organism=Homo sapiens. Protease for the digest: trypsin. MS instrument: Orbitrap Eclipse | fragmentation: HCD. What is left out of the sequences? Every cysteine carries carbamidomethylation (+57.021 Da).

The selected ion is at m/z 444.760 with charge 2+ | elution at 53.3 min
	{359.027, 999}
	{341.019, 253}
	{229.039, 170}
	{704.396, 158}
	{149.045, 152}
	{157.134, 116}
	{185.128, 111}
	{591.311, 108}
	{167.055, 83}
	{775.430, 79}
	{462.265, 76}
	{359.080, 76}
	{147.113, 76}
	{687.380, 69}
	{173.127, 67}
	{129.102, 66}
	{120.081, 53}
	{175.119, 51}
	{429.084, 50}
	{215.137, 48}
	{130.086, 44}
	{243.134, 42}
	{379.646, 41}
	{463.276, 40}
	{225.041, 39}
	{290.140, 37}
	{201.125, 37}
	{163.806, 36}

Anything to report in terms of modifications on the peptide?
The answer is no.

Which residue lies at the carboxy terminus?
R (arginine).

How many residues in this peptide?
8 residues in total.

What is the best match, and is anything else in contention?
LALELSSR [very strong]

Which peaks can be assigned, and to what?
175.119,y1
462.265,y4
591.311,y5
704.396,y6
775.430,y7
185.128,b2
157.134,a2

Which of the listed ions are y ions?
y1, y4, y5, y6 and y7.

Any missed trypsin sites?
No site was missed.

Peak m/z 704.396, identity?
m/z 704.396 is due to y6, that is, the last 6 residues (LELSSR), charge 1+.